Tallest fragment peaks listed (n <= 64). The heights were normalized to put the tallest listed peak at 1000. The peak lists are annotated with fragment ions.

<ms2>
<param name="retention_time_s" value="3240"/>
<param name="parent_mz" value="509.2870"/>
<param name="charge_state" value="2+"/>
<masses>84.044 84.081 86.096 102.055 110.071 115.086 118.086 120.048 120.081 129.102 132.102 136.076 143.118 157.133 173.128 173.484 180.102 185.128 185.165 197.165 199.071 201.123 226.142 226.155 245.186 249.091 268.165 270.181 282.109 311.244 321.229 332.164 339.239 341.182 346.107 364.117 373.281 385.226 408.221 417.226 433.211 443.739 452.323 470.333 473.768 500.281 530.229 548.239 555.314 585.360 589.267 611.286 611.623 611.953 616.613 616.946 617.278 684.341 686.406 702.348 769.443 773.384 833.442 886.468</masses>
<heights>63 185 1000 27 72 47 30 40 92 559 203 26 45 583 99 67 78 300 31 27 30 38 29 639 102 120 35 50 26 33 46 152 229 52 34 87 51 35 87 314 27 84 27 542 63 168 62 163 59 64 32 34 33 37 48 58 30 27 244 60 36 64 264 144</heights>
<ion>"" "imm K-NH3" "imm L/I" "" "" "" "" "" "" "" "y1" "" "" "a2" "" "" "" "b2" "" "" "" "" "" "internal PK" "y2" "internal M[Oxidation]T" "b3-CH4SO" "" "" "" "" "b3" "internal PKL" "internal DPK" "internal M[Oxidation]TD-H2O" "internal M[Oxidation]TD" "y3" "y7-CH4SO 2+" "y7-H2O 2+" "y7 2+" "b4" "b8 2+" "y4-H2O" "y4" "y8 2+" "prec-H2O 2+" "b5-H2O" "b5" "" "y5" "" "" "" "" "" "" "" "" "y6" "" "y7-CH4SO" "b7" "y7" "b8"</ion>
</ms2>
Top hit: ALM[Oxidation]TDPKLI
Confidence in the match: almost certain, 99%
Elemental formula: C45H80N10O14S
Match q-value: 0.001
Observed mass: 1016.559 Da
Residues whose order the peaks leave open: none

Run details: The biological source of the sample is Homo sapiens. Recorded for this sample: run type: fraction series; strain: SK-N-MC expressing HLA-A*02:01; material: cells; health: Ewing sarcoma; treatment: interferon gamma; dose: 100 IU/mL; time: 24 h; extract: HLA class I peptides (bb7.2 immunoprecipitation); fraction: 2. The workflow contained no protease digestion step. Acquisition: HCD on Orbitrap Fusion.